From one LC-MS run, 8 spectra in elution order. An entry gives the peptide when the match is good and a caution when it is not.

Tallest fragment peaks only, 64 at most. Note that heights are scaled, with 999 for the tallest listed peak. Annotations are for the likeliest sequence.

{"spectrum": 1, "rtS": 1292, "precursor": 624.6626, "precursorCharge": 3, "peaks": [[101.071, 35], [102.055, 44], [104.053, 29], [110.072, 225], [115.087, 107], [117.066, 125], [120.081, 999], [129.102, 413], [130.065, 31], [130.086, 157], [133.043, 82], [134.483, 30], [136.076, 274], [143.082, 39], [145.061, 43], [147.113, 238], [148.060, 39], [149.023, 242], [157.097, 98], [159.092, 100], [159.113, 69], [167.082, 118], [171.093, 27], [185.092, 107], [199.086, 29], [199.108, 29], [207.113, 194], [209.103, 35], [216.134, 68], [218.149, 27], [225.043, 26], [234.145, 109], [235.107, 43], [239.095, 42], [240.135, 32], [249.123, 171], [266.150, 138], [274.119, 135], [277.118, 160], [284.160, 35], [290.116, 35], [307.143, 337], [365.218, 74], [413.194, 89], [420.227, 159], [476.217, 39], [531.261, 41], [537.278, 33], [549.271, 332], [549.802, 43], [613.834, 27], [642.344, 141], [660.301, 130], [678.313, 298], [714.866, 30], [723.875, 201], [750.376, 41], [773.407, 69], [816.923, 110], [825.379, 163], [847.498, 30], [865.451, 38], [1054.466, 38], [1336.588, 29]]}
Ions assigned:
y1 +K 147.113
y2 +S 234.145
y8 847.498
y11^2+ +GGH 549.802
y13^2+ +GA 613.834
y14^2+ +G 642.344
y15^2+ +Y 723.875
y16^2+ +V 773.407
y17^2+ +S 816.923
y18^2+ +P 865.451
b2 +AA 143.082
b3 +P 240.135
y1-H2O 129.102
y1-NH3 130.086
y2-H2O 216.134
y15-H2O^2+ 714.866
a2 115.087
internal-PSV-H2O 266.150
internal-PSV 284.160
imm. H 110.072
imm. Y 136.076
Peptide call: AAPSVYGGAGGHGTRISVSK
Match confidence: 99%

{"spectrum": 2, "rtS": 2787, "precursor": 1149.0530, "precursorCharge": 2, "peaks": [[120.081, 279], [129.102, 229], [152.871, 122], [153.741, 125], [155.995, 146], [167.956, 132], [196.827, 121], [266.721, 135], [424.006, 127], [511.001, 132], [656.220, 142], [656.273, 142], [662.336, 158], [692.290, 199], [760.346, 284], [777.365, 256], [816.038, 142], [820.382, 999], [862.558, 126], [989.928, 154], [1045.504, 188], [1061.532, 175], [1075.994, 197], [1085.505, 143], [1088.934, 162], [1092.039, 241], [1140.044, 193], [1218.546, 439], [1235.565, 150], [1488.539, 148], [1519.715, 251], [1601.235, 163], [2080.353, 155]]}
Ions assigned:
y7 820.382
y9 +QL 1061.532
y13 1519.715
b5 662.336
b6 +D 777.365
b10 1235.565
y1-H2O 129.102
b6-NH3 760.346
b10-NH3 1218.546
precursor-NH3^2+ 1140.044
Peptide call: DRRYADLTEDQLPSC[Carbamidomethyl]ESLK picked at isotope +1
Match confidence: 60%
Alternative assignments: another sequence or form, probability 40%

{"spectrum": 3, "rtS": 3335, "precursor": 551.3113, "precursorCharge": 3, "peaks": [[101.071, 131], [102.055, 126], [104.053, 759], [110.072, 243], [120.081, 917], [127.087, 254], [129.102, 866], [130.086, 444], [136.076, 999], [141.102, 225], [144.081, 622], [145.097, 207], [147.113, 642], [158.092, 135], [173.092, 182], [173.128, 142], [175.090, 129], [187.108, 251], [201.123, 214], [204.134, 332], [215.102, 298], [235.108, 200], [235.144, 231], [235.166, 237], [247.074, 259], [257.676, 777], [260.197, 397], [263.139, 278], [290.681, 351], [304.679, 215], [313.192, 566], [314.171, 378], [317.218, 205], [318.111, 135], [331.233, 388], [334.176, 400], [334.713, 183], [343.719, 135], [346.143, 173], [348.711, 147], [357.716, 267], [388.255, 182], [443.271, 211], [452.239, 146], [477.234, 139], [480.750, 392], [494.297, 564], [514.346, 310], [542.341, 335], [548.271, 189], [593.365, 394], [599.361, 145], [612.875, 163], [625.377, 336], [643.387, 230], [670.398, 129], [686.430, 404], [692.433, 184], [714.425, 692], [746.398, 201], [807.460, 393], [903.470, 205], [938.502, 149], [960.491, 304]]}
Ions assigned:
y1 +K 147.113
y2 +L 260.197
y3 +A 331.233
y4 +Y 494.297
y5 +V 593.365
y6 +V 692.433
y7 +D 807.460
y8 +M 938.502
b3 +[Carbamidomethyl]-RKT 443.271
b4 +V 542.341
b5 +T 643.387
b6 +A 714.425
b6^2+ 357.716
b8 +MD 960.491
b8^2+ 480.750
y1-H2O 129.102
y1-NH3 130.086
b5-H2O 625.377
b5-H2O^2+ 313.192
b6-H2O^2+ 348.711
a4 514.346
a6 686.430
internal-TA-CO 145.097
internal-TA 173.092
internal-TV-CO 173.128
internal-DV-CO 187.108
internal-TV 201.123
internal-DV 215.102
internal-YA 235.108
internal-VY-CO 235.144
internal-MD 247.074
internal-VY 263.139
internal-DVV 314.171
internal-AMD 318.111
internal-VYA 334.176
internal-MDV 346.143
internal-DVVY 477.234
imm. M 104.053
imm. Y 136.076
Peptide call: [Carbamidomethyl]-RKTVTAMDVVYALK
Match confidence: 40%
Alternative assignments: RK[Carbamidomethyl]TVTAMDVVYALK, probability 35%; another sequence or form, probability 25%
The doubt is over which residue is modified.

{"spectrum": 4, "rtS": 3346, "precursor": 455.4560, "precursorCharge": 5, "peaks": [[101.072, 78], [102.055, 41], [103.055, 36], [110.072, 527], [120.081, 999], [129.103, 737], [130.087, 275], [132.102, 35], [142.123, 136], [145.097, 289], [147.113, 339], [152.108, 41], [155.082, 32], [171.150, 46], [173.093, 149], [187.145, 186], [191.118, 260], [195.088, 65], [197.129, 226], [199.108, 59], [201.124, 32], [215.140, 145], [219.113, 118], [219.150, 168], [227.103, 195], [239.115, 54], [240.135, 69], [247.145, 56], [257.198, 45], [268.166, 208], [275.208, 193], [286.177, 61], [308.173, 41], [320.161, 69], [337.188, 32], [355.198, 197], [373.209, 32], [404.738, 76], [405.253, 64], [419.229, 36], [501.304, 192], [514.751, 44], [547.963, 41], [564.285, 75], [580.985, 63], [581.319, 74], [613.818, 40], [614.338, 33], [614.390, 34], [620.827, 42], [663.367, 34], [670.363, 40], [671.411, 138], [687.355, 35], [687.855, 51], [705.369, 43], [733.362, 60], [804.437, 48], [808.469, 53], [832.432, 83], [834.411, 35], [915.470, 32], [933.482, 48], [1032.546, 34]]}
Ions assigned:
y1 +K 147.113
y2 +K 275.208
y4 +PE 501.304
y5 +L 614.390
y6 +G 671.411
y7 +H 808.469
y7^2+ 404.738
y15^3+ 547.963
y16^3+ +V 580.985
b2 +IT 215.140
b3 +A 286.177
y1-H2O 129.103
y1-NH3 130.087
y2-H2O 257.198
b2-H2O 197.129
b3-H2O 268.166
a2 187.145
internal-TA-CO 145.097
internal-TA-H2O 155.082
internal-TA 173.093
internal-AF-CO 191.118
internal-HG 195.088
internal-PE-CO 199.108
internal-VT 201.124
internal-AF 219.113
internal-FV-CO 219.150
internal-PE 227.103
internal-TH 239.115
internal-FV 247.145
internal-HGL 308.173
internal-TAF 320.161
internal-PEK-H2O 337.188
internal-PEK 355.198
internal-TAFV 419.229
imm. E 102.055
imm. H 110.072
imm. F 120.081
y16^3+ isotope 581.319
Peptide call: ITAFVVERSFGGVTHGLPEKK picked at isotope +1
Match confidence: 99%

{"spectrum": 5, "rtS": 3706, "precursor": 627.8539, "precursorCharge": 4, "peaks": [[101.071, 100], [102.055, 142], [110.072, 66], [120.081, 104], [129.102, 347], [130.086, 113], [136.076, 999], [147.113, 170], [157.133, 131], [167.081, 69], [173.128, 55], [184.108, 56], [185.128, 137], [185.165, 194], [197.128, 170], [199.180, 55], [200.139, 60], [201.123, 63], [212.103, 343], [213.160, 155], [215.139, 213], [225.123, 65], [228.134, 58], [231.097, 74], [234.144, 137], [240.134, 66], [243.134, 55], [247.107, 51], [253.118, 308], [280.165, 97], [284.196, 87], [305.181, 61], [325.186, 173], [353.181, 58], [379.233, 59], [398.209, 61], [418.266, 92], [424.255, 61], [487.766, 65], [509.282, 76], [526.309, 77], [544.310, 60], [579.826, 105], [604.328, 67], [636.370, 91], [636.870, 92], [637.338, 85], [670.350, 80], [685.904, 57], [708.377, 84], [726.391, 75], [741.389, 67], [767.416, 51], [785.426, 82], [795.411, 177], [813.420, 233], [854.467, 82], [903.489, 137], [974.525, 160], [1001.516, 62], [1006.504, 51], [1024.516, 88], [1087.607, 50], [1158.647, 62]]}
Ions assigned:
y1 +K 147.113
y2 +S 234.144
y3 +A 305.181
y4 +L 418.266
y6 +AD 604.328
y9 +GNK 903.489
y10 +A 974.525
y10^2+ 487.766
y11 +L 1087.607
y11^2+ 544.310
y12 +A 1158.647
y12^2+ 579.826
y13^2+ +I 636.370
y14^2+ +V 685.904
b2 +EL 243.134
b6 726.391
b7 +S 813.420
b9 +PN 1024.516
y1-H2O 129.102
y1-NH3 130.086
y4-NH3^2+ 201.123
b2-H2O 225.123
b3-H2O 353.181
b4-H2O 509.282
b5-H2O 637.338
b6-H2O 708.377
b7-H2O 795.411
b7-H2O^2+ 398.209
b9-H2O 1006.504
a1 102.055
a2 215.139
a7 785.426
internal-VIA 284.196
internal-PNI 325.186
internal-PNIV 424.255
internal-LQRQ 526.309
imm. Q 101.071
y13^2+ isotope 636.870
Peptide call: ELQRQASPNIVIALAGNKADLASK picked at isotope +1
Match confidence: 99%

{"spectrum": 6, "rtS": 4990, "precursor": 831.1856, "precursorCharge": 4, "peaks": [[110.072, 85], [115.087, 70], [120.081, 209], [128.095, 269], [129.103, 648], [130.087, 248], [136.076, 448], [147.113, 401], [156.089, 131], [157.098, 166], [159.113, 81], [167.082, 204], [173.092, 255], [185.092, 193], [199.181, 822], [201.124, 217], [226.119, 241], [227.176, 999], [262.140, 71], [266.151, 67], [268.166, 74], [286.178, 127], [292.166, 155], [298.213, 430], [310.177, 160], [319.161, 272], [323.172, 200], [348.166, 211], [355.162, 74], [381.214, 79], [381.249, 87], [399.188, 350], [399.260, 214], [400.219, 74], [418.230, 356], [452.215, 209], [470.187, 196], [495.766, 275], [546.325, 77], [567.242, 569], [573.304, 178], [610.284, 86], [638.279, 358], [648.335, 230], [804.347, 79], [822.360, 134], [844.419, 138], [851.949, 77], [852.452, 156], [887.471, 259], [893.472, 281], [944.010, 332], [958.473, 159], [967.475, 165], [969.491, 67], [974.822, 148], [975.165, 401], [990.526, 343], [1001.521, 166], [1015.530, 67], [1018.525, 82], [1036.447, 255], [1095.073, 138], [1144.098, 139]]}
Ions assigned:
y1 +K 147.113
y2 +D 262.140
y3 +G 319.161
y4 +V 418.230
y5 +K 546.325
y8 +PSY 893.472
y9 +P 990.526
y9^2+ 495.766
y15^2+ 851.949
y16^2+ +A 887.471
y17^2+ +I 944.010
y27^3+ 974.822
b2 +IL 227.176
b3 +A 298.213
b4 +T 399.260
y1-H2O 129.103
y1-NH3 130.087
y4-H2O 400.219
b4-H2O 381.249
b10-H2O 1018.525
a2 199.181
internal-VG 157.098
internal-PS-H2O 167.082
internal-AT 173.092
internal-PS 185.092
internal-PQ 226.119
internal-LAT-H2O 268.166
internal-LAT 286.178
internal-YK 292.166
internal-PPQ 323.172
internal-PQE 355.162
internal-PSVD 399.188
internal-PPQE 452.215
internal-PQED 470.187
internal-PPQED 567.242
internal-PPSYK 573.304
internal-PPQEDA 638.279
imm. Y 136.076
y15^2+ isotope 852.452
y27^3+ isotope 975.165
Peptide call: ILATPPQEDAPSVDIANIRMPTPPSYKVGDK picked at isotope +1
Match confidence: 90%

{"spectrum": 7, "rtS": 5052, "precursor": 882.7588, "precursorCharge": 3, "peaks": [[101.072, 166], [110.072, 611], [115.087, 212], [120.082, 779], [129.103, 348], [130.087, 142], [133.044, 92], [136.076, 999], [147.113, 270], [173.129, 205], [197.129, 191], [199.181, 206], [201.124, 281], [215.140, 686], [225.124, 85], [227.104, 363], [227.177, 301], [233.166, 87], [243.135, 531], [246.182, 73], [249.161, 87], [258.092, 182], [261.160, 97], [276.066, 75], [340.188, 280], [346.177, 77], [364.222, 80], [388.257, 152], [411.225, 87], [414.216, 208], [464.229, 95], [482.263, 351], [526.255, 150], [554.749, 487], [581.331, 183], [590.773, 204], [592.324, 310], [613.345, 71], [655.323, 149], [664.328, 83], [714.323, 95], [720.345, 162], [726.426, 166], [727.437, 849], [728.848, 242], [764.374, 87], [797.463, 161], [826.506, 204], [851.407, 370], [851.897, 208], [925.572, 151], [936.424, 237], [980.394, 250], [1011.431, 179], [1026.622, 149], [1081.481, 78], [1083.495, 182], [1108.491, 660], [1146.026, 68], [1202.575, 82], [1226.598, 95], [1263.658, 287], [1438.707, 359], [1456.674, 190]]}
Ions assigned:
y1 +K 147.113
y5 592.324
y7 +GD 764.374
y8 +S 851.407
y9 +C[Carbamidomethyl] 1011.431
y10 +P 1108.491
y10^2+ 554.749
b2 +EI 243.135
b11 1438.707
y1-H2O 129.103
y1-NH3 130.087
b2-H2O 225.124
a2 215.140
imm. F 120.082
imm. C(cam) 133.044
imm. Y 136.076
Peptide call: EILFYDRILC[Carbamidomethyl]DVPC[Carbamidomethyl]SGDGTMRK picked at isotope +1
Match confidence: 90%

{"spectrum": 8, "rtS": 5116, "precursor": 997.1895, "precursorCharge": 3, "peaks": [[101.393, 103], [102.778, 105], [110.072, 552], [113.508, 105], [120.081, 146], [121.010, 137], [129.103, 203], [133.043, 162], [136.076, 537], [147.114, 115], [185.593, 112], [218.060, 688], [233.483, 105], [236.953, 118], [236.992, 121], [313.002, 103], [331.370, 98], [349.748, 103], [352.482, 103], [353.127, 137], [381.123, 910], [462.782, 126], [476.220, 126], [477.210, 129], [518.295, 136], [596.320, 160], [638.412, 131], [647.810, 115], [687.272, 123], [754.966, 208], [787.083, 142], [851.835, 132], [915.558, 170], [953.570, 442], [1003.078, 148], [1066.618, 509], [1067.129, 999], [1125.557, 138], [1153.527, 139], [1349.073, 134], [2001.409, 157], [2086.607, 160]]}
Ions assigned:
y1 +K 147.114
y8 915.558
y14^2+ 754.966
y17^2+ +HIF 953.570
y19^2+ +PE 1066.618
b2 +C[Carbamidomethyl]G 218.060
b3 +Y 381.123
y1-H2O 129.103
a1 133.043
a3 353.127
imm. H 110.072
imm. F 120.081
imm. Y 136.076
y19^2+ isotope 1067.129
Peptide call: C[Carbamidomethyl]GYAGSNFPEHIFPALVGRPIIRSTTK picked at isotope +1
Match confidence: 90%

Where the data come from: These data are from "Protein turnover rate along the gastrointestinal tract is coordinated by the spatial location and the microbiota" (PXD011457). Origin (species): Mus musculus. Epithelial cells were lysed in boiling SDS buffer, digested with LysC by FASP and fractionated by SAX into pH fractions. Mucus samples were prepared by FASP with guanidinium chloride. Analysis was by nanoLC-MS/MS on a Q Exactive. Recorded for this sample: fraction: SAX fraction pH 3. Spectra were acquired by HCD fragmentation.